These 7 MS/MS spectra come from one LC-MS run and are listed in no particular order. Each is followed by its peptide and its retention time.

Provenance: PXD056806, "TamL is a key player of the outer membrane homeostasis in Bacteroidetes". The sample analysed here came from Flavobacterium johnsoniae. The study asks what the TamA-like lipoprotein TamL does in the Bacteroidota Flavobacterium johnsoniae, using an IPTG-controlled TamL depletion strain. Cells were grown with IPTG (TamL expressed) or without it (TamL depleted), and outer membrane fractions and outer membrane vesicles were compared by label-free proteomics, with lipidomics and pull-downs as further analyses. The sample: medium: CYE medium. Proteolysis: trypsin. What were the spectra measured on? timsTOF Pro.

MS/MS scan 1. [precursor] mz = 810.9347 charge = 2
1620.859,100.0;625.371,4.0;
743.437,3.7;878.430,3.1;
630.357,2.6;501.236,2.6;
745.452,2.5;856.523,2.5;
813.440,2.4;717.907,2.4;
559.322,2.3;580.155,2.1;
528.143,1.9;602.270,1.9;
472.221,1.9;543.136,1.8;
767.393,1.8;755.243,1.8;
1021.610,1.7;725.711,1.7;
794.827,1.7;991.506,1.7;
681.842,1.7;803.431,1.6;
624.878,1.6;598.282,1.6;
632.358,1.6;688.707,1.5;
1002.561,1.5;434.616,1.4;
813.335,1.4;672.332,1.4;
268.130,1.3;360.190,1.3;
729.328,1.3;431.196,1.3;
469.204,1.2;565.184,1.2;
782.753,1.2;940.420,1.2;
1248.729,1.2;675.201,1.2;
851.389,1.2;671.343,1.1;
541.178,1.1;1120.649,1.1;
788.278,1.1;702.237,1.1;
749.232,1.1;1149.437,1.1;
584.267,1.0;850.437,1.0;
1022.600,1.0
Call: ADGEKTYIIAQNGLK
Confidence: 99%
Lower-ranked matches: -
Labelled peaks: b8-NH3^2 = 431.196, b5 = 501.236, y5 = 559.322, b6-H2O = 584.267, b6 = 602.270, y11^2 = 624.878, y6 = 630.357, b13-H2O^2 = 672.332, y13^2 = 717.907, y7 = 743.437, a8 = 850.437, y8 = 856.523, b8 = 878.430, b9 = 991.506, y9-NH3 = 1002.561, y10 = 1120.649, y11 = 1248.729, parent = 1620.859
Recorded at 38.4 min

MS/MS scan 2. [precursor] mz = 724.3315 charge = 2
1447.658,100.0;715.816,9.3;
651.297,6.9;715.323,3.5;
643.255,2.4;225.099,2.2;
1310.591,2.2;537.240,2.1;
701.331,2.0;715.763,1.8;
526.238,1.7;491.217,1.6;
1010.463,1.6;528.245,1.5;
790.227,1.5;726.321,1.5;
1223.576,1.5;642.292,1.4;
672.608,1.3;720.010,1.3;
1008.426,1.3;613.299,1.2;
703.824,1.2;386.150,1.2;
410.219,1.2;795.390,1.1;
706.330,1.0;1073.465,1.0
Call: HSNVSNRYDLDQ
Confidence: 99%
Lower-ranked matches: -
Labelled peaks: b2 = 225.099, b9-H2O^2 = 528.245, b9^2 = 537.240, b11-H2O^2 = 642.292, b11^2 = 651.297, parent-H2O^2 = 715.323, parent-NH3^2 = 715.816, b7 = 795.390, y8 = 1010.463, b9 = 1073.465, y10 = 1223.576, y11 = 1310.591, parent = 1447.658
Recorded at 15.1 min

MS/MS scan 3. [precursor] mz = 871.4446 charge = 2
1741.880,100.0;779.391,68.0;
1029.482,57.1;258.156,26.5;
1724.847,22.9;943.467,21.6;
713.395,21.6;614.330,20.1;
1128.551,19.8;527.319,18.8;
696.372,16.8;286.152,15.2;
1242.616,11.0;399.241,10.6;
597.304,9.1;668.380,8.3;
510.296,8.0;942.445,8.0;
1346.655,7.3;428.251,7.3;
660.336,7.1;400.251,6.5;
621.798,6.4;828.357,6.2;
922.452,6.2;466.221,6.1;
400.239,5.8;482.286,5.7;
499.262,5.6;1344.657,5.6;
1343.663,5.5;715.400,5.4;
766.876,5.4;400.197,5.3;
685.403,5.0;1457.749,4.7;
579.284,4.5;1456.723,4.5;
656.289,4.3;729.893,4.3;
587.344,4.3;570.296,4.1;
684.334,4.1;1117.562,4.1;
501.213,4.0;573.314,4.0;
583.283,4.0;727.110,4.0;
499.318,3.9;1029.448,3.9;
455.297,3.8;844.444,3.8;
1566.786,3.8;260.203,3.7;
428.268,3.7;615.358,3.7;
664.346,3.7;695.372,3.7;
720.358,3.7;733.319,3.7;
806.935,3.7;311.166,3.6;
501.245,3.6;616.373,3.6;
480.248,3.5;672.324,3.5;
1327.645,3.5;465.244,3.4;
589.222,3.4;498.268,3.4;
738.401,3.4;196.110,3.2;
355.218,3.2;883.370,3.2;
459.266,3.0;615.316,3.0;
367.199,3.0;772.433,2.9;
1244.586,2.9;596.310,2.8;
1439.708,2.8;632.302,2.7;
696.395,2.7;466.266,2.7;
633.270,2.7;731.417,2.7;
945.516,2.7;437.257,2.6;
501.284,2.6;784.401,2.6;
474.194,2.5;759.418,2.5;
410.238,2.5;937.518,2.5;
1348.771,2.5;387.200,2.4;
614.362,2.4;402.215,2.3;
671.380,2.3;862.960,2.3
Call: WVLTNVSYPGSDYIK
Confidence: 98%
Lower-ranked matches: -
Labelled peaks: a2 = 258.156, b2 = 286.152, b3 = 399.241, int VLTN = 428.251, b5-H2O = 596.310, b5-NH3 = 597.304, b5 = 614.330, y11^2 = 621.798, y12^2 = 672.324, a6 = 685.403, b6-H2O = 695.372, b6-NH3 = 696.372, b6 = 713.395, y13-NH3^2 = 720.358, y7 = 779.391, y8 = 942.445, y9 = 1029.482, b10 = 1117.562, y10 = 1128.551, y11 = 1242.616, y12 = 1343.663, y12 iso1 = 1344.657, y13-NH3 = 1439.708, y13 = 1456.723, parent = 1741.880
Recorded at 73.0 min

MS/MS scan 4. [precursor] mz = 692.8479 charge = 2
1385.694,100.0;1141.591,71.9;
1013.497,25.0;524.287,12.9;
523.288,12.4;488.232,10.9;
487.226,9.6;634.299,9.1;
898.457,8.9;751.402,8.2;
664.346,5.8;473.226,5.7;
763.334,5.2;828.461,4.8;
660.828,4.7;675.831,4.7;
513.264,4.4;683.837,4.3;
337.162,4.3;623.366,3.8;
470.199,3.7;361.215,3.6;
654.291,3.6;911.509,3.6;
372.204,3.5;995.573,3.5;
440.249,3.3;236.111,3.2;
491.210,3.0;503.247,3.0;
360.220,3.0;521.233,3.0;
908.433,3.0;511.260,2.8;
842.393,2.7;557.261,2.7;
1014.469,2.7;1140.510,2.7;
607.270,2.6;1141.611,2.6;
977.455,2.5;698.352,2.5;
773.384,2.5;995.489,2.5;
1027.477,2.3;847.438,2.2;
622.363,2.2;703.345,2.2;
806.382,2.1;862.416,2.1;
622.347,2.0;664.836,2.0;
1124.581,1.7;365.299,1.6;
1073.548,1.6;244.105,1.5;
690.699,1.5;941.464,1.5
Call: GWKDFEVYGGVK
Confidence: 99%
Lower-ranked matches: -
Labelled peaks: b2 = 244.105, y4 = 360.220, b3 = 372.204, b4-NH3 = 470.199, b4 = 487.226, y5 = 523.288, y6 = 622.363, b5 = 634.299, y11^2 = 664.346, parent-H2O^2 = 683.837, y7 = 751.402, b6 = 763.334, b7 = 862.416, y8 = 898.457, y9-H2O = 995.489, y9 = 1013.497, y10-NH3 = 1124.581, y10 = 1141.591
Recorded at 55.9 min

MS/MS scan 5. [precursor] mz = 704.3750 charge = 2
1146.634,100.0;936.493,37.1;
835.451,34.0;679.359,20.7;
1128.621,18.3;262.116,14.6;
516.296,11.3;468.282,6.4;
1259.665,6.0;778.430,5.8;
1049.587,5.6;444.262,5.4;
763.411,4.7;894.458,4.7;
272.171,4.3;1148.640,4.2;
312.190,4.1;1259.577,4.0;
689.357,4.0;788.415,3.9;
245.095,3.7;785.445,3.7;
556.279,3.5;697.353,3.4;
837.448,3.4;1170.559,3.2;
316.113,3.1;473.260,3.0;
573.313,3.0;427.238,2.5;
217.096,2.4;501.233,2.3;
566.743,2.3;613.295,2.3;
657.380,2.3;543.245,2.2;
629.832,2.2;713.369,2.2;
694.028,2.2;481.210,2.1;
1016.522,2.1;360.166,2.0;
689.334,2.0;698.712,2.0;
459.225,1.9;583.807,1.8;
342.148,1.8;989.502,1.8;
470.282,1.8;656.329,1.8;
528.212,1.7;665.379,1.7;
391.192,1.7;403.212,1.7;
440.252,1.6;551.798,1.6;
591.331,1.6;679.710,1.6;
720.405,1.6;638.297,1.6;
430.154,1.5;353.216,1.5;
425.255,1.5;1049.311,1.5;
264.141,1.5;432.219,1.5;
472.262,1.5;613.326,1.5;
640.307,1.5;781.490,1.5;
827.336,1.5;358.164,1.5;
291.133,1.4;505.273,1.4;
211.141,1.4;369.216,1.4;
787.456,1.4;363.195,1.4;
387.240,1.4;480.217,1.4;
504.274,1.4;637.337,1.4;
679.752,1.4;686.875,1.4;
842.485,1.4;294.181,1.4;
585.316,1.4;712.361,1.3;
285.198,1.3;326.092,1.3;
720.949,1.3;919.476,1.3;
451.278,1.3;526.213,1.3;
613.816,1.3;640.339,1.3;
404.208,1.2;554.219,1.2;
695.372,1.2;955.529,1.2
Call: FNPLTGVYLMPR
Confidence: 99%
Lower-ranked matches: -
Labelled peaks: b2-NH3 = 245.095, b2 = 262.116, y2 = 272.171, int PLT-H2O = 294.181, int PLT = 312.190, b3-NH3 = 342.148, int PLTG = 369.216, y3 = 403.212, a4 = 444.262, int PLTGV = 468.282, b4 = 472.262, y4 = 516.296, b5-NH3 = 556.279, b6-NH3 = 613.295, y5 = 679.359, parent-H2O^2 = 695.372, b7-NH3 = 712.361, y6 = 778.430, y7 = 835.451, y8-NH3 = 919.476, y8 = 936.493, y9 = 1049.587, y10-H2O = 1128.621, y10 = 1146.634
Recorded at 76.3 min

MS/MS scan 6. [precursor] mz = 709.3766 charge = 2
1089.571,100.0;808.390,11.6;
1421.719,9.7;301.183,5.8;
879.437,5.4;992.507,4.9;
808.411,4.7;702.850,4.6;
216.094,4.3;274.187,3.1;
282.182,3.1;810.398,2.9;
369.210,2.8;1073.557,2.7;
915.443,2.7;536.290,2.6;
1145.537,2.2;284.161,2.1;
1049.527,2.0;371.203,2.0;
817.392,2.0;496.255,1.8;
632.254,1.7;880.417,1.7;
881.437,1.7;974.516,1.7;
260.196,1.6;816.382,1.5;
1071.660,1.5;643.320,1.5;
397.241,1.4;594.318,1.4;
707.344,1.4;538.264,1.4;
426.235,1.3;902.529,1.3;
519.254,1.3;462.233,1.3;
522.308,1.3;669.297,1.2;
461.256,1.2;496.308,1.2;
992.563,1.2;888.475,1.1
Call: SAGIPLATNGFDVR
Confidence: 99%
Lower-ranked matches: -
Labelled peaks: b3 = 216.094, y2 = 274.187, int PLA = 282.182, y3-H2O = 371.203, b5 = 426.235, y4-NH3 = 519.254, y4 = 536.290, y6 = 707.344, y7 = 808.390, b9-NH3 = 808.411, y8 = 879.437, y9-H2O = 974.516, y9 = 992.507, y10 = 1089.571
Recorded at 66.0 min

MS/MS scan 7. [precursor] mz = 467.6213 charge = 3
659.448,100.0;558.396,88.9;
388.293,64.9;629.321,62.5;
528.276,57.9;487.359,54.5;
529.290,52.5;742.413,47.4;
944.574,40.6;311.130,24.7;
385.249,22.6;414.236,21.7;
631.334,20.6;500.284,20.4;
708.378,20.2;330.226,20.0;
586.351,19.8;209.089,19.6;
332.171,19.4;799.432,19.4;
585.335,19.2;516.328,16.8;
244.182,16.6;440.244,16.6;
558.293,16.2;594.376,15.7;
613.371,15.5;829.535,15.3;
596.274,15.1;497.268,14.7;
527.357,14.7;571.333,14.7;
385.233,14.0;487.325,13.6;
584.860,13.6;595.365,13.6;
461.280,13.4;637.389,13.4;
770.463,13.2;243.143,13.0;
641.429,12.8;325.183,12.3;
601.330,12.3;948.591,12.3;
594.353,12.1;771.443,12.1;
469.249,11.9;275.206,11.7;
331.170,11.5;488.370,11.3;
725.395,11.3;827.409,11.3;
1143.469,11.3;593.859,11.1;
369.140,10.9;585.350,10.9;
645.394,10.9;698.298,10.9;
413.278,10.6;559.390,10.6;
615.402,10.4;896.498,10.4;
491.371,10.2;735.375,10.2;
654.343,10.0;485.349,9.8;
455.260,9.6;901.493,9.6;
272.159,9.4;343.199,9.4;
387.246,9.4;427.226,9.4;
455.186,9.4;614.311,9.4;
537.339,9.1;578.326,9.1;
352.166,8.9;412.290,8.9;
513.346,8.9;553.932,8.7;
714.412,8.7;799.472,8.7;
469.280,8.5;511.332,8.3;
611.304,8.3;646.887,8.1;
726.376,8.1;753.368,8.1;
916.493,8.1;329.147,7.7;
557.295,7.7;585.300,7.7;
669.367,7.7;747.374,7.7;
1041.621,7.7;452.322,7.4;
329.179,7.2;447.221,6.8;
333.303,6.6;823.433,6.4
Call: TINKN(deam)GITAVLKK
Confidence: 98%
Lower-ranked matches: -
Labelled peaks: y4^2 = 244.182, int GIT = 272.159, y2 = 275.206, b3 = 329.179, y6^2 = 330.226, int GITA = 343.199, y3 = 388.293, int AVLK = 412.290, int KN(deam)GI = 414.236, b4-NH3 = 440.244, y4 = 487.359, y5 = 558.396, y11-H2O^2 = 584.860, y11-NH3^2 = 585.350, y11^2 = 593.859, a6 = 601.330, b6-H2O = 611.304, b6 = 629.321, y6-H2O = 641.429, y6 = 659.448, a7 = 714.412, b7-NH3 = 725.395, b7 = 742.413, y8 = 829.535, b9-H2O = 896.498, y9 = 944.574
Recorded at 34.8 min